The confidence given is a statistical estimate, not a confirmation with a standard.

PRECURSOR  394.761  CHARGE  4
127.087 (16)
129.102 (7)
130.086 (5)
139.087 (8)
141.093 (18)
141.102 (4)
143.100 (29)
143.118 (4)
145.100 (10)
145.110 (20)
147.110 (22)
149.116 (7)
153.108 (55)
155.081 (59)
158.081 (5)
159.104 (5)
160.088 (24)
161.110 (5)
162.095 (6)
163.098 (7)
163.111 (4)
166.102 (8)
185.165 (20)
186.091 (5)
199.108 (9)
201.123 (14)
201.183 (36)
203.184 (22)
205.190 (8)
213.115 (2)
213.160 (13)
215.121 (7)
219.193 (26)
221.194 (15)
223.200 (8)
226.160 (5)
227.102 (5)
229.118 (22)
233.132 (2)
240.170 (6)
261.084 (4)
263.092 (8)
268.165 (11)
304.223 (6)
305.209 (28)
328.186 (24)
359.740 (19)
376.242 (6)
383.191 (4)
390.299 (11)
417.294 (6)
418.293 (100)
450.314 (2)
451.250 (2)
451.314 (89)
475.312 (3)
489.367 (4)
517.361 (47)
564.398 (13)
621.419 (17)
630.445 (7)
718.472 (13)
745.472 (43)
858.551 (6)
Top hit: (+304.21)-IVIDLPGIK(+304.21), 99%
Mods: an iTRAQ 8-plex tag on the N-terminus and an iTRAQ 8-plex tag on K9
Share of listed intensity explained: 43%
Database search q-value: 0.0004
Protein match: N-acetylmuramoyl-L-alanine amidase (MAE_55580, B0JGW4)
Location: 58-66
Taxon: Microcystis aeruginosa
Residues whose order the peaks leave open: none
Explained peaks:
127.087 (16) [unknown]
129.102 (7) [unknown]
130.086 (5) [unknown]
139.087 (8) [unknown]
141.093 (18) [unknown]
141.102 (4) [unknown]
143.100 (29) [unknown]
143.118 (4) [unknown]
145.100 (10) [unknown]
145.110 (20) [unknown]
147.110 (22) [unknown]
149.116 (7) [unknown]
153.108 (55) [unknown]
155.081 (59) [unknown]
158.081 (5) [unknown]
159.104 (5) [unknown]
160.088 (24) [unknown]
161.110 (5) [unknown]
162.095 (6) [unknown]
163.098 (7) [unknown]
163.111 (4) [unknown]
166.102 (8) [unknown]
185.165 (20) [unknown]
186.091 (5) [unknown]
199.108 (9) [unknown]
201.123 (14) [unknown]
201.183 (36) [unknown]
203.184 (22) [unknown]
205.190 (8) [unknown]
213.115 (2) [unknown]
213.160 (13) [unknown]
215.121 (7) [unknown]
219.193 (26) [unknown]
221.194 (15) [unknown]
223.200 (8) [unknown]
226.160 (5) [y1++]
227.102 (5) [unknown]
229.118 (22) [unknown]
233.132 (2) [unknown]
240.170 (6) [unknown]
261.084 (4) [unknown]
263.092 (8) [unknown]
268.165 (11) [internal LPG]
304.223 (6) [unknown]
305.209 (28) [intact tag]
328.186 (24) [internal VID]
359.740 (19) [y4++]
376.242 (6) [unknown]
383.191 (4) [internal DLPG]
390.299 (11) [a1]
417.294 (6) [unknown]
418.293 (100) [b1]
450.314 (2) [unknown]
451.250 (2) [unknown]
451.314 (89) [y1]
475.312 (3) [unknown]
489.367 (4) [a2]
517.361 (47) [b2]
564.398 (13) [y2]
621.419 (17) [y3]
630.445 (7) [b3]
718.472 (13) [y4]
745.472 (43) [b4]
858.551 (6) [b5]

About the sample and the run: The sample was prepared from Microcystis aeruginosa. The study asks how phosphorus limitation changes the proteome of the bloom-forming cyanobacterium Microcystis aeruginosa FACHB-905 and its microcystin production. Cultures were grown for 7 days at 5.4, 0.054 or 0 mg/L phosphorus, and biological replicates were combined in one 8-plex iTRAQ experiment. The runs are the 15 SCX fractions of that single labelled mixture. Protein cleavage by trypsin. MS2 spectra: HCD, acquired on Q Exactive HF.